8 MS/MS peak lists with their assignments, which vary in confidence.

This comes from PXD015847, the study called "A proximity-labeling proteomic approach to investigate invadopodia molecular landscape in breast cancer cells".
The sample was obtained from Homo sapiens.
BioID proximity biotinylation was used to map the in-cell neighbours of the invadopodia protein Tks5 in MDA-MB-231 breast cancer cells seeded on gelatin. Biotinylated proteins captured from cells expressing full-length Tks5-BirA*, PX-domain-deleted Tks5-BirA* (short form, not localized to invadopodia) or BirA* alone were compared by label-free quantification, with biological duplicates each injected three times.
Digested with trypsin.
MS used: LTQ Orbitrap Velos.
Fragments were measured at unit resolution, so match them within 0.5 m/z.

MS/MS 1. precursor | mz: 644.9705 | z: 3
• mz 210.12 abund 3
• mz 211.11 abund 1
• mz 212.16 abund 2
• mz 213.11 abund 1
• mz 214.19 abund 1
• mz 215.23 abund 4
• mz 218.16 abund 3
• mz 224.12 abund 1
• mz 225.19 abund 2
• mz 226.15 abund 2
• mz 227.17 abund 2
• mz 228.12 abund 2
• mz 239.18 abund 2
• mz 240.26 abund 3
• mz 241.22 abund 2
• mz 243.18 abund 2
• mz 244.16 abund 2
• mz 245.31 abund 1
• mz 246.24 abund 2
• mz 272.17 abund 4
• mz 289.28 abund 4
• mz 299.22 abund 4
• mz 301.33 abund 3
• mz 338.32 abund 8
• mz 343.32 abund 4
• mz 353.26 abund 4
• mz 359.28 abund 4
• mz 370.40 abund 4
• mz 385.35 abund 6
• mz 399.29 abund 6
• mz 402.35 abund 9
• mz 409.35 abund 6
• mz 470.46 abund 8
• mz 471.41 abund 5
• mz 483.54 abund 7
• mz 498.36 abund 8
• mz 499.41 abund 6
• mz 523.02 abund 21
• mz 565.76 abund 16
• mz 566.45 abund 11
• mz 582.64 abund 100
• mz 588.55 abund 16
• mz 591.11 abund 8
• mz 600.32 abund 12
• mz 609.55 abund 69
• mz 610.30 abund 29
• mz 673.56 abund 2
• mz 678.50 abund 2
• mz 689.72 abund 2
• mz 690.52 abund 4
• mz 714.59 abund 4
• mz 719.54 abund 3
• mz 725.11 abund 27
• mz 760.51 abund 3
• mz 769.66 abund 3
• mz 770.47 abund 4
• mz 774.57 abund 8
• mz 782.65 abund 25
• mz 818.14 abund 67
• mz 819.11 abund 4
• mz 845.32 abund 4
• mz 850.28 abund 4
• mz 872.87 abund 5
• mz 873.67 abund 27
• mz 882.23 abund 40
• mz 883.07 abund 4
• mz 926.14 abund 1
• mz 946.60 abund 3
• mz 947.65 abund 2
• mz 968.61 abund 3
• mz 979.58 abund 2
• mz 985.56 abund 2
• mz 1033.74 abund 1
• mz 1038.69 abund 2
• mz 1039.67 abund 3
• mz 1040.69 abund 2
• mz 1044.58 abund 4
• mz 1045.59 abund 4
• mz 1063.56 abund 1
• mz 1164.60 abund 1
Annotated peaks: no ion series assigned
Candidate sequences: none found

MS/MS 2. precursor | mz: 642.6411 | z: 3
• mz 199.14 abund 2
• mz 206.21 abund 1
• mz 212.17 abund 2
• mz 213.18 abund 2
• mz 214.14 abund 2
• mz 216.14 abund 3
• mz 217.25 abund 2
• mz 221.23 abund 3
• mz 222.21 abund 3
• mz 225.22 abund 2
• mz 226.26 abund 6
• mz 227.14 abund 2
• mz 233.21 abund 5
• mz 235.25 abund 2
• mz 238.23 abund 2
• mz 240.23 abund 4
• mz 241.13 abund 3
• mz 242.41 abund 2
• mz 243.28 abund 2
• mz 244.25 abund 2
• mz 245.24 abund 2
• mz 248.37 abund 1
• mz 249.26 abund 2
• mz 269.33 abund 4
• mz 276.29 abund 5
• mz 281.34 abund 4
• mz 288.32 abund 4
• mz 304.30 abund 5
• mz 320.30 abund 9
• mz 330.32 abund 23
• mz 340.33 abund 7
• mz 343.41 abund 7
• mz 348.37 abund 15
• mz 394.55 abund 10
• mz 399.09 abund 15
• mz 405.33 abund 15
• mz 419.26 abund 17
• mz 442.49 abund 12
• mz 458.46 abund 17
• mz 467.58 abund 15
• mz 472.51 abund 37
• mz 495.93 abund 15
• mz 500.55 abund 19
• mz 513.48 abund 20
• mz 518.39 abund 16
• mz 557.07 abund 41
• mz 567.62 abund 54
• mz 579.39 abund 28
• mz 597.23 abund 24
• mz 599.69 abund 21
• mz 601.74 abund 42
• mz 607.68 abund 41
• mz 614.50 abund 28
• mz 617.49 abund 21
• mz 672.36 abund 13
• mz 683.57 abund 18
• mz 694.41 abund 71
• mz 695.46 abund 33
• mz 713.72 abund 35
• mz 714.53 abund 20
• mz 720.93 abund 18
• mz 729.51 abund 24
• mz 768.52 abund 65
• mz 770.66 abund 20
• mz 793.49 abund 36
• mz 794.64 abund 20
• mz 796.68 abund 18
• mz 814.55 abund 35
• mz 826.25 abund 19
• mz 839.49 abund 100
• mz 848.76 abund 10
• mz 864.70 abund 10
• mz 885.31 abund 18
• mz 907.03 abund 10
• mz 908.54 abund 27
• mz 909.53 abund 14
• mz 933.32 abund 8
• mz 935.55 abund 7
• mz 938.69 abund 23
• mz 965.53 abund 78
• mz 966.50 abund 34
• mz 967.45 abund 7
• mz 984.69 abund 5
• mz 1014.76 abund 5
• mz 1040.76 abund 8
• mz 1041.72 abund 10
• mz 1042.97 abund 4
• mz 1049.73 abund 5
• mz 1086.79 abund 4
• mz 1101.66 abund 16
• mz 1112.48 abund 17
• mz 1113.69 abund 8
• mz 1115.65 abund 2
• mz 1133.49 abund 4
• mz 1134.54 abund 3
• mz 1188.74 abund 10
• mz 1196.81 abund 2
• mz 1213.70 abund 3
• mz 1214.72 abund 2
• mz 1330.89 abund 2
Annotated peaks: 276.29 (y2); 442.49 (b4); 472.51 (b9-18^2+); 557.07 (y10^2+); 567.62 (b11^2+); 579.39 (y5); 607.68 (y11^2+); 694.41 (y6); 695.46 (y6 isotope); 768.52 (b15^2+); 793.49 (y7); 794.64 (y7 isotope); 814.55 (b8); 826.25 (b16^2+); 907.03 (y17^2+); 908.54 (y8); 909.53 (y8 isotope); 965.53 (y9); 966.50 (y9 isotope); 1112.48 (y10); 1115.65 (b11-18); 1213.70 (y11)
Candidate sequences:
* IGRN(+0.98)GTLTFGDVDTSDEK [fairly high, 90%]
Matched intensity: 44% | Cleavages seen: 11 of 17 | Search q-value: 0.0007 | Organism: Homo sapiens | Residues the ladder does not order: G2-N4, G5-L7, T14-S15, E17-K18

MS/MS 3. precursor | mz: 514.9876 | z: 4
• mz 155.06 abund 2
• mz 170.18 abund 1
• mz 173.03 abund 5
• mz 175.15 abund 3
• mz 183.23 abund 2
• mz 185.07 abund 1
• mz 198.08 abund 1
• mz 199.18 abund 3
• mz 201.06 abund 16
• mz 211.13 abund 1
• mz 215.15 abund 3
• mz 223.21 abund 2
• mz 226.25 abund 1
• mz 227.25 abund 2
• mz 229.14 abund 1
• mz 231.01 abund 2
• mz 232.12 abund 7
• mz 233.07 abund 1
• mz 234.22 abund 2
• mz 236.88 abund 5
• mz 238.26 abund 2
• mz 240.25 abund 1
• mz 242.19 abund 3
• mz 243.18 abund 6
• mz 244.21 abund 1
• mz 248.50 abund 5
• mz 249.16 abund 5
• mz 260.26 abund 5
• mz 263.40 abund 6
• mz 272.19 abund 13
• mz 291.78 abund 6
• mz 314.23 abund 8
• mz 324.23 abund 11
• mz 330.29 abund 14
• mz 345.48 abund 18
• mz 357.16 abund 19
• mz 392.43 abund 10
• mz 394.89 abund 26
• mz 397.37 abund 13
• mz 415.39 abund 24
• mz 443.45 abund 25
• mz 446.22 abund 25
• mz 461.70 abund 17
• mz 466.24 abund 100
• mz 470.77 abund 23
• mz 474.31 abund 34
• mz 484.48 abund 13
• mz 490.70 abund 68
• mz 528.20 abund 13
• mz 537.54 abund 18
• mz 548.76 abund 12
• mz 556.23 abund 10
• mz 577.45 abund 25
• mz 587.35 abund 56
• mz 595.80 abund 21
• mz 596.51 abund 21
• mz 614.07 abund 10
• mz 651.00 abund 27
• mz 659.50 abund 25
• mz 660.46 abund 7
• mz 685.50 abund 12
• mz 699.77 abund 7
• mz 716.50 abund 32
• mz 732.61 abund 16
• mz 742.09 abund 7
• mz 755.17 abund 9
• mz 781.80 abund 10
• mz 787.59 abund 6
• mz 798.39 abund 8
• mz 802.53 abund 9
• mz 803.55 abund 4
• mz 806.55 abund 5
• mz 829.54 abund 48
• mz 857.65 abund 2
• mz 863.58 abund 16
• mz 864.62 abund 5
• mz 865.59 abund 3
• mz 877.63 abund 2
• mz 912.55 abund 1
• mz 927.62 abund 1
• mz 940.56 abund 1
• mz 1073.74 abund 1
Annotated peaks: 243.18 (y3-18); 249.16 (b2-18); 324.23 (b3 or y6^2+); 587.35 (y10^2+)
Candidate sequences:
* EHGAFD(+57.02)AVKC(+57.02)THWAEGGK [very low, 15%]
* (+57.02)-EHGAFDAVKC(+57.02)THWAEGGK [very low, 10%]
* EH(+57.02)GAFDAVKC(+57.02)THWAEGGK [very low, 10%]
* E(+57.02)HGAFDAVKC(+57.02)THWAEGGK [very low, 5%]

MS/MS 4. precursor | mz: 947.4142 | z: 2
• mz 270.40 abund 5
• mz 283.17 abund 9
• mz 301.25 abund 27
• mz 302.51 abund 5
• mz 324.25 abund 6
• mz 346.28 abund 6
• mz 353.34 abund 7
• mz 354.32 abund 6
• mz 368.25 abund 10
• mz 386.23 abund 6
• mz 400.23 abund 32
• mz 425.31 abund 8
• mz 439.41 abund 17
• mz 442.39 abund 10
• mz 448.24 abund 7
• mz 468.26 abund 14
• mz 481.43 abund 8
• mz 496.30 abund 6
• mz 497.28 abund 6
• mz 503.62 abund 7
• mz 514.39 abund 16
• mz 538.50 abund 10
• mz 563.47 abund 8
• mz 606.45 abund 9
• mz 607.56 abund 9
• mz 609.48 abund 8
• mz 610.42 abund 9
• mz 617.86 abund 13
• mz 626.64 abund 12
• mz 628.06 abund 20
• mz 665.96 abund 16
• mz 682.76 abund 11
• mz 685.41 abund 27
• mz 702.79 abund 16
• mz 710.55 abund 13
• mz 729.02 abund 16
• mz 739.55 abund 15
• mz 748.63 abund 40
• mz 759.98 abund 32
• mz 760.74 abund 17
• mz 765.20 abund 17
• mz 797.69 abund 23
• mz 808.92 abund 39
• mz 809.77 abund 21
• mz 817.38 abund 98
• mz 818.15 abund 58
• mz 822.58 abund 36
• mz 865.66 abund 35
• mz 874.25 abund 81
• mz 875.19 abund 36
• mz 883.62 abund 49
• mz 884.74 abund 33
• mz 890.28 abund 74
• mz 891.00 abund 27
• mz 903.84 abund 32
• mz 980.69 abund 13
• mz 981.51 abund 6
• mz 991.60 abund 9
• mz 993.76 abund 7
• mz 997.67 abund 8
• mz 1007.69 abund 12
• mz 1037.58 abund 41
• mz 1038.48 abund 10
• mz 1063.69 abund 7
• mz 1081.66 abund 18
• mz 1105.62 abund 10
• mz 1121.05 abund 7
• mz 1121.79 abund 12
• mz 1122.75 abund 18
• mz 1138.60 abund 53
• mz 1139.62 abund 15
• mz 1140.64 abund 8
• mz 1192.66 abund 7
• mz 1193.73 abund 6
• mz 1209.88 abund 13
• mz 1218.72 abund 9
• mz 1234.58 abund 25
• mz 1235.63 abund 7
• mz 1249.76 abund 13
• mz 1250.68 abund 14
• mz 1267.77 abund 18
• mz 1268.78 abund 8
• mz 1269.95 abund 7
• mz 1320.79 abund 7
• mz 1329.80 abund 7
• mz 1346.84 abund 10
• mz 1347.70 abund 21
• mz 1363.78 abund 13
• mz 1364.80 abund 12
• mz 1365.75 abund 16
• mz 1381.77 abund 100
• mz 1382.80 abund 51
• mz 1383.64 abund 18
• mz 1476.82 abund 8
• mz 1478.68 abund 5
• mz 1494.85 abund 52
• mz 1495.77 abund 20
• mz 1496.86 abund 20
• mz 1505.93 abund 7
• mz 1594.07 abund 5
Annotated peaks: 283.17 (b3-18); 301.25 (b3); 400.23 (b4); 496.30 (b5-17); 609.48 (b6-18); 610.42 (b6-17); 685.41 (y5); 759.98 (b13^2+); 797.69 (y13^2+); 817.38 (b14^2+); 822.58 (y6); 874.25 (b15^2+); 890.28 (y15^2+); 1037.58 (y8); 1038.48 (y8 isotope); 1138.60 (y9); 1139.62 (y9 isotope); 1192.66 (b11-17); 1193.73 (b11-17 isotope); 1267.77 (y10); 1268.78 (y10 isotope); 1381.77 (y11); 1382.80 (y11 isotope); 1476.82 (y12-18); 1494.85 (y12); 1495.77 (y12 isotope)
Candidate sequences:
* DGQVINETSQHH(+57.02)DDLE [very low, 35%]
* DGQVINETSQHHD(+57.02)DLE [very low, 30%]
* DGQVINETSQHHDD(+57.02)LE [very low, 5%]

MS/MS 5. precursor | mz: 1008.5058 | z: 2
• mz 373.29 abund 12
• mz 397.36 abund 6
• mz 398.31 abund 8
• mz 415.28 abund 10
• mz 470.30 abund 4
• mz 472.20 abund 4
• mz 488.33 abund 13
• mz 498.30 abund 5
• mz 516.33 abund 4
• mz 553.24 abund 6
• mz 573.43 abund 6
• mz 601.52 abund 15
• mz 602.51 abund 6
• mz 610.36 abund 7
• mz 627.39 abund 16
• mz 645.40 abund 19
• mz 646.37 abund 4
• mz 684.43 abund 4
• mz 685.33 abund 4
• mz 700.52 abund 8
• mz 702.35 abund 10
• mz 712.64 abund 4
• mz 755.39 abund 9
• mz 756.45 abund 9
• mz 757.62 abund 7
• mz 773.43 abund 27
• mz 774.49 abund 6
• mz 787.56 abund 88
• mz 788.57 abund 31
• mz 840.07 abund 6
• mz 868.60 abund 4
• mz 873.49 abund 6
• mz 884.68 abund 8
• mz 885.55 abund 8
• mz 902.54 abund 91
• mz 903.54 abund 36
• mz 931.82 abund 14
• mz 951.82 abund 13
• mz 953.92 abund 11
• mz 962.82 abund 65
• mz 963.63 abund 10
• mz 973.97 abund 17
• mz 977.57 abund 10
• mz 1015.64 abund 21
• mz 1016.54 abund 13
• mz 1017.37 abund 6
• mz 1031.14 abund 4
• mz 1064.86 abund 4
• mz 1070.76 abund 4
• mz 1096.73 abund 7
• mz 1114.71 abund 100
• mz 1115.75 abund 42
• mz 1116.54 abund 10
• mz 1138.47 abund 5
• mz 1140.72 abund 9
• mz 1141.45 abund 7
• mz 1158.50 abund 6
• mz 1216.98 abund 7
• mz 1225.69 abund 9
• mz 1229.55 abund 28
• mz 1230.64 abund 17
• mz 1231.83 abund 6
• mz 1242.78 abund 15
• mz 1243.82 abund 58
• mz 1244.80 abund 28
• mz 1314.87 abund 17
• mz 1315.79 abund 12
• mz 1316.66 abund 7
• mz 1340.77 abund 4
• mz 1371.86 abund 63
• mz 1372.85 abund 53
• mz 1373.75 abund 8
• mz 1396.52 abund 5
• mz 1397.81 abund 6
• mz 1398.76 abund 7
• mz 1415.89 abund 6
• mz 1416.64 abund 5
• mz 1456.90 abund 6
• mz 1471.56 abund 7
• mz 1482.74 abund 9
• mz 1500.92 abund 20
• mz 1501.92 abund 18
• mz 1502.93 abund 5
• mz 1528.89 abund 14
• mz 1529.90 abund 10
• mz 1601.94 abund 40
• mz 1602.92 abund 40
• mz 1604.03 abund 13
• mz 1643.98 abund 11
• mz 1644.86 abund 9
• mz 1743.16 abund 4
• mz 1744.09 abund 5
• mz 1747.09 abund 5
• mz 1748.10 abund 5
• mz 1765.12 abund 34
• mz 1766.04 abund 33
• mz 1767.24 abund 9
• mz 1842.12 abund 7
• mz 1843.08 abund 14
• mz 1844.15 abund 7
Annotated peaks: 373.29 (y3); 397.36 (b3-18); 398.31 (b3-17); 415.28 (b3); 470.30 (y4-18); 488.33 (y4 or a4); 498.30 (b4-18); 516.33 (b4); 601.52 (y5); 602.51 (y5 isotope); 627.39 (b5-18); 645.40 (b5); 646.37 (b5 isotope); 684.43 (b6-18); 700.52 (y6); 702.35 (b6); 755.39 (b7-18); 773.43 (b7); 774.49 (b7 isotope); 787.56 (y7); 788.57 (y7 isotope); 884.68 (y8-18); 885.55 (y8-17); 902.54 (y8 or b8); 951.82 (y17^2+); 1015.64 (b9); 1016.54 (b9 isotope); 1114.71 (y10); 1115.75 (y10 isotope); 1229.55 (b11); 1230.64 (b11 isotope); 1243.82 (y11); 1244.80 (y11 isotope); 1314.87 (y12); 1315.79 (y12 isotope); 1316.66 (b12); 1371.86 (y13); 1372.85 (y13 isotope); 1397.81 (b13-18); 1398.76 (b13-17); 1415.89 (b13); 1500.92 (y14); 1501.92 (y14 isotope); 1528.89 (b14); 1529.90 (b14 isotope); 1601.94 (y15); 1602.92 (y15 isotope); 1643.98 (b15); 1644.86 (b15 isotope); 1747.09 (y16-18); 1748.10 (y16-18 isotope); 1765.12 (y16); 1766.04 (y16 isotope); 1842.12 (b17)
Candidate sequences:
* (+57.02)-GHYTEGAELVDSVLDVVR [low, 55%]
* GH(+57.02)YTEGAELVDSVLDVVR [very low, 20%]

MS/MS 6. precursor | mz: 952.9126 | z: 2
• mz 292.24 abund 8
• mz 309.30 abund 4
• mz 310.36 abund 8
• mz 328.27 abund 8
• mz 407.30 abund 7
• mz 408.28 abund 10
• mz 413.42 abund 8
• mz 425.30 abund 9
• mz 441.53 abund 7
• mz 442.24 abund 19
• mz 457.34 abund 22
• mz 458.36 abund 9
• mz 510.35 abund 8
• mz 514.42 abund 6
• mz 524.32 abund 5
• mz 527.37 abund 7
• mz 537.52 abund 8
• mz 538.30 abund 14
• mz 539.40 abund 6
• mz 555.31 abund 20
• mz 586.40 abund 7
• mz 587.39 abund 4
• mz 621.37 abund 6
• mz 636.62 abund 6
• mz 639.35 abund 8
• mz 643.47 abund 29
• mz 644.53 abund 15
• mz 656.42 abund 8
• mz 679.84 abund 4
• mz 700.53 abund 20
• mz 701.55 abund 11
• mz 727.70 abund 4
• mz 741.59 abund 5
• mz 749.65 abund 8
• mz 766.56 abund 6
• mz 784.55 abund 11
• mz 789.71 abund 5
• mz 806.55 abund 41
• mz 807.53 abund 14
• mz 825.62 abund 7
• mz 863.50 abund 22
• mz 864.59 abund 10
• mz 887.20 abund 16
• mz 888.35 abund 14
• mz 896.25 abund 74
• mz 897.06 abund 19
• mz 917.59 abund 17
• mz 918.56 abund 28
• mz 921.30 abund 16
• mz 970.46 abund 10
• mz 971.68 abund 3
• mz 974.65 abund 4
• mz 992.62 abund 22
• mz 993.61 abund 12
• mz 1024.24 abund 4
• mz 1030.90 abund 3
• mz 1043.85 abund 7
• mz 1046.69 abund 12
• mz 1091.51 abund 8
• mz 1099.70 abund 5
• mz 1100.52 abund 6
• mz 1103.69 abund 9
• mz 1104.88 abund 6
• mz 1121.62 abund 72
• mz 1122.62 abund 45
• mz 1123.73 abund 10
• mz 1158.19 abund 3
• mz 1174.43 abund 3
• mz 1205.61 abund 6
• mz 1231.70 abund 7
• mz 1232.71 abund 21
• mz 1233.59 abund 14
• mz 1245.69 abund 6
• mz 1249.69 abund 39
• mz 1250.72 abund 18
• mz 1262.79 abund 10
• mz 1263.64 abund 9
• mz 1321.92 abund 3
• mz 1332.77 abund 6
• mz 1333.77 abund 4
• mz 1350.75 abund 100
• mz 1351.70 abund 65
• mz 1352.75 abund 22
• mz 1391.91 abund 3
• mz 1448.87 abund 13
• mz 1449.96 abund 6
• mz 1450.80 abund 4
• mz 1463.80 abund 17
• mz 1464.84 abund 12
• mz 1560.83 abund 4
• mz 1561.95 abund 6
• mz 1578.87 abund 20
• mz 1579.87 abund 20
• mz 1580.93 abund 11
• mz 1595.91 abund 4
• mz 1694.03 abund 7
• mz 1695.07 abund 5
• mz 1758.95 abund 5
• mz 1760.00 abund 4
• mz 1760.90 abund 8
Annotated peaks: 292.24 (y2-18); 309.30 (b3-18); 310.36 (y2); 425.30 (b4-17); 442.24 (b4); 457.34 (y3); 458.36 (y3 isotope); 527.37 (a5); 537.52 (b5-18); 538.30 (b5-17); 539.40 (b5-17 isotope); 555.31 (b5); 586.40 (y4); 639.35 (b6-17); 643.47 (y5); 644.53 (y5 isotope); 656.42 (b6); 766.56 (b7-18); 784.55 (b7); 806.55 (y6); 807.53 (y6 isotope); 887.20 (y14-18^2+); 896.25 (y14^2+); 974.65 (y7-18); 992.62 (y7); 993.61 (y7 isotope); 1099.70 (b9); 1103.69 (y8-18); 1104.88 (y8-18 isotope); 1121.62 (y8); 1122.62 (y8 isotope); 1231.70 (y9-18); 1232.71 (y9-17); 1233.59 (y9-17 isotope); 1245.69 (b10-17); 1249.69 (y9); 1250.72 (y9 isotope); 1262.79 (b10); 1263.64 (b10 isotope); 1332.77 (y10-18); 1350.75 (y10); 1351.70 (y10 isotope); 1463.80 (y11); 1464.84 (y11 isotope); 1560.83 (y12-18); 1578.87 (y12); 1579.87 (y12 isotope); 1595.91 (b13); 1758.95 (b14); 1760.00 (b14 isotope)
Candidate sequences:
* NPDDITQEE(+57.02)YGEFYK [very low, 35%]
* NPDDITQEEYGE(+57.02)FYK [very low, 20%]
* NPDDITQE(+57.02)EYGEFYK [very low, 20%]

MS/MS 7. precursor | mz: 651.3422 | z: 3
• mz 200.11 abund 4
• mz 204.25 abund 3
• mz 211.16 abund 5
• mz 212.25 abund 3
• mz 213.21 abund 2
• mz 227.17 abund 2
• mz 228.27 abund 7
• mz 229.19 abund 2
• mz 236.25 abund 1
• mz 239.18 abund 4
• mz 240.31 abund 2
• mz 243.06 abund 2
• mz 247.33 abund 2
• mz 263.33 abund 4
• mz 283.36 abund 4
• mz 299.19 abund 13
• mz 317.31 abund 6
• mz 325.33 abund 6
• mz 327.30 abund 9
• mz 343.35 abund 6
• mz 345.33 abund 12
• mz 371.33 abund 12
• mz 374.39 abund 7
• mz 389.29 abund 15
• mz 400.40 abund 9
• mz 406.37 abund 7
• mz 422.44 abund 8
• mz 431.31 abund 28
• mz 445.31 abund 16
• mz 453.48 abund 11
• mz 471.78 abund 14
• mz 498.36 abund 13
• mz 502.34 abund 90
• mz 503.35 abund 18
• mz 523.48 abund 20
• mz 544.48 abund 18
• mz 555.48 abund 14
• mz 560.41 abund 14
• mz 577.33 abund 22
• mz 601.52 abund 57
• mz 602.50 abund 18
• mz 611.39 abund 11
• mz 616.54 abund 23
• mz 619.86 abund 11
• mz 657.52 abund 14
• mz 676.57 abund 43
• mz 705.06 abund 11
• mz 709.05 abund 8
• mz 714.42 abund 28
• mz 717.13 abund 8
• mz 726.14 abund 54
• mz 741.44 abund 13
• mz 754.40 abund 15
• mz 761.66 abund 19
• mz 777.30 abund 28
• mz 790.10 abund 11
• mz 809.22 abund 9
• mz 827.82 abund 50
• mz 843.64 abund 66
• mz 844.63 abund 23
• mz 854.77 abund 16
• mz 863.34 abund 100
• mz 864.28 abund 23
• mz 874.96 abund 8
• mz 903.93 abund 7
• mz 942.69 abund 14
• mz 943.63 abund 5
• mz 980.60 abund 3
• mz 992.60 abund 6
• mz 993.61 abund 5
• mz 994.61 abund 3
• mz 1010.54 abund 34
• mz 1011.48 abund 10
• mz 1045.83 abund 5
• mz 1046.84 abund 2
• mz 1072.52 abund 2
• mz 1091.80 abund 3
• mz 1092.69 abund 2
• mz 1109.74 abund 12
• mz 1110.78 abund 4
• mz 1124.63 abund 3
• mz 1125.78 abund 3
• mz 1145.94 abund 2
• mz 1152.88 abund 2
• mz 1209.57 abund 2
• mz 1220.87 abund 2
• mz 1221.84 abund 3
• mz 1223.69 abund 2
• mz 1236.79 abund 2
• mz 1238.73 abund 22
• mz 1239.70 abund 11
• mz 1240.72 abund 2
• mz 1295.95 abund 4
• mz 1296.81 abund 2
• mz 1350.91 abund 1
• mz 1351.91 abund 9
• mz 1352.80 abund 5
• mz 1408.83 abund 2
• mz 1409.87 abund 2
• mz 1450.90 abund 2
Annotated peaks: no ion series assigned
Candidate sequences: no peptide assigned

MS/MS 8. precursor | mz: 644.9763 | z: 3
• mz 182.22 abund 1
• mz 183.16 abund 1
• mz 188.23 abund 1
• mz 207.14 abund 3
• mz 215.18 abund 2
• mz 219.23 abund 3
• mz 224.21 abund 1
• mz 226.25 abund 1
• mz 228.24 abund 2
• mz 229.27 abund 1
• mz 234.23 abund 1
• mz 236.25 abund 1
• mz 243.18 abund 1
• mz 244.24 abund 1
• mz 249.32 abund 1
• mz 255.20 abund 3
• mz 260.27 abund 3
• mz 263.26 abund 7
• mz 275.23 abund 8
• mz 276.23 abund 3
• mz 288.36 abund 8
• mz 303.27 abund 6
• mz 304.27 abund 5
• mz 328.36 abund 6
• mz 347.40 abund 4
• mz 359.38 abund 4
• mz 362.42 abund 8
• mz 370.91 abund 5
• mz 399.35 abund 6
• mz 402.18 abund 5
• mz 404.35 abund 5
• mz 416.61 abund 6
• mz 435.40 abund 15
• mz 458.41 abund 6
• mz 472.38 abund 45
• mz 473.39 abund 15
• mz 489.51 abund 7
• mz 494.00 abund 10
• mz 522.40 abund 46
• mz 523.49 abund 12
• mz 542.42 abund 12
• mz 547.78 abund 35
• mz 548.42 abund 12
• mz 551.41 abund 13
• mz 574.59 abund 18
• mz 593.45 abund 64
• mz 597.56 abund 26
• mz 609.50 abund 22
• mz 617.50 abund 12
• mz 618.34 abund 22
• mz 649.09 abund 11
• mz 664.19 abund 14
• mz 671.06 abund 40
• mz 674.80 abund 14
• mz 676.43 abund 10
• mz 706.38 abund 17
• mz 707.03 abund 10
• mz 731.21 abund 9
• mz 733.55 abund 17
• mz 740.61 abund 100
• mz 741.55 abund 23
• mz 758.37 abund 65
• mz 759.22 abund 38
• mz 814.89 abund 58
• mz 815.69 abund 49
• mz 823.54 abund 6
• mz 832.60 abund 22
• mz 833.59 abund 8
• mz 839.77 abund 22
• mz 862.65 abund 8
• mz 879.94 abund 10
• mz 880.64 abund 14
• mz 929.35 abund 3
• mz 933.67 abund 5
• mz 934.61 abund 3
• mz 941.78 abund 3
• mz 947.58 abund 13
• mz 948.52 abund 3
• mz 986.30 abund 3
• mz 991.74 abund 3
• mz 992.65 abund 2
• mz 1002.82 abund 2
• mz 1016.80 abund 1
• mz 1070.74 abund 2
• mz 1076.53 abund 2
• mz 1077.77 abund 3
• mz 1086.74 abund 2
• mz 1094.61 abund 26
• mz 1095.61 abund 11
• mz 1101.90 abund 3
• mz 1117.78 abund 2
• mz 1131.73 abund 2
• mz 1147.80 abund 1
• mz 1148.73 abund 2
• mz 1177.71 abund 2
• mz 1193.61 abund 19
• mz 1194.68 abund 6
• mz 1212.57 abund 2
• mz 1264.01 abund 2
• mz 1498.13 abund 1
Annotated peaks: 288.36 (y2); 370.91 (y6^2+); 435.40 (y3); 472.38 (b4-18); 473.39 (b4-18 isotope); 494.00 (y8^2+); 522.40 (y4); 523.49 (y4 isotope); 542.42 (y9-18^2+); 547.78 (b9^2+); 551.41 (y9^2+); 593.45 (y5); 597.56 (b10^2+); 618.34 (b5); 671.06 (b11^2+); 706.38 (b12^2+); 733.55 (b6); 740.61 (y6); 741.55 (y6 isotope); 823.54 (b14^2+); 832.60 (b7); 833.59 (b7 isotope); 839.77 (y7); 879.94 (b15^2+); 947.58 (b8); 948.52 (b8 isotope); 1094.61 (b9); 1095.61 (b9 isotope); 1193.61 (b10); 1194.68 (b10 isotope)
Candidate sequences:
* FGVE(+57.02)QDVDM(+15.99)VFASFIR [low, 60%]
* (+57.02)-FGVEQDVDM(+15.99)VFASFIR [very low, 5%]